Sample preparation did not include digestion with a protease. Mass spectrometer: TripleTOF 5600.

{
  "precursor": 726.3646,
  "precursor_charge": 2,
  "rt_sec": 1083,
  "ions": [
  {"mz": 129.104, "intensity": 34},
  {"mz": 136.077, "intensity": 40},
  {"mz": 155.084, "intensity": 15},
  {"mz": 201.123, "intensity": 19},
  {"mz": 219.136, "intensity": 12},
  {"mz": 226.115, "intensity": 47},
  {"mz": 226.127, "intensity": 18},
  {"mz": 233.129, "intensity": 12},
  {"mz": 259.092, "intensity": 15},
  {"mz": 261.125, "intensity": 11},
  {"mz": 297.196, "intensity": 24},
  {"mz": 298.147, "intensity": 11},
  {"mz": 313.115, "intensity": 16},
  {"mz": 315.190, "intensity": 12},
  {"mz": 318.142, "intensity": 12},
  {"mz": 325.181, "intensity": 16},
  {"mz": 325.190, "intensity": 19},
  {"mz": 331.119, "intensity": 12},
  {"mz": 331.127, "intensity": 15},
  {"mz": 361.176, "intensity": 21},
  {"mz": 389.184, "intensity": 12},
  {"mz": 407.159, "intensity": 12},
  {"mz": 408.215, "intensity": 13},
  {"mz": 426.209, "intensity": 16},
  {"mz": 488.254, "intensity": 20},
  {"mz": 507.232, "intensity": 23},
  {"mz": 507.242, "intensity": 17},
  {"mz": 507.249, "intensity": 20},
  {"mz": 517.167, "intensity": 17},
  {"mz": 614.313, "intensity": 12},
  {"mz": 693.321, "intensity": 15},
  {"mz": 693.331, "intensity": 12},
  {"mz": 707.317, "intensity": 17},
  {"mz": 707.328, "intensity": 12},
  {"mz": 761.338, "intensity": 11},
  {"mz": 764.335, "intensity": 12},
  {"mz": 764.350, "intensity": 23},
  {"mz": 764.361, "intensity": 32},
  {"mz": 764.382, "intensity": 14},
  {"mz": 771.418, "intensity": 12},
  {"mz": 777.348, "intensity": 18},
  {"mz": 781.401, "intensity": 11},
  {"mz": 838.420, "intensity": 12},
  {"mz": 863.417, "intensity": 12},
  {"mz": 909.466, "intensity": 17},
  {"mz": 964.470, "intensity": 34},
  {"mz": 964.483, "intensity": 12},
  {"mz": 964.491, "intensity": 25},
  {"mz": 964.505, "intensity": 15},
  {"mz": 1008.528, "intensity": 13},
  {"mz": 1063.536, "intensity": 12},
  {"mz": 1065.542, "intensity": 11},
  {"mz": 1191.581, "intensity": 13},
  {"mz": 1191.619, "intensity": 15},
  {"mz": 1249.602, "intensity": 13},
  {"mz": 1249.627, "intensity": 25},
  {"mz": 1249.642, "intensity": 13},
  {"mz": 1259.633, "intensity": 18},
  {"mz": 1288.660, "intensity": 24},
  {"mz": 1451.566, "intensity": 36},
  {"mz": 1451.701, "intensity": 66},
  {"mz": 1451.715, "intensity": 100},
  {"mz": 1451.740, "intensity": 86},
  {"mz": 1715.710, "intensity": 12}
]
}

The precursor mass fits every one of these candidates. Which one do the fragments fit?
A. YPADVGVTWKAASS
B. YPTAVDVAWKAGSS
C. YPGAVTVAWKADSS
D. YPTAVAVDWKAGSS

It's C: YPGAVTVAWKADSS. Number of matched b and y ions: 4 for A, 4 for B, 13 for C and 4 for D.

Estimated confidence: near certain
Marked peaks: 136.077 = imm(Y), 233.129 = a2+, 261.125 = b2+, 318.142 = b3+, 325.190 = int(PGAV), 389.184 = b4+, 488.254 = b5+, 507.242 = y5+, 693.321 = y6+, 764.361 = y7+, 863.417 = y8+, 964.470 = y9+, 1063.536 = y10+, 1191.619 = y12+, 1259.633 = b12+, 1288.660 = y13+, 1451.715 = p+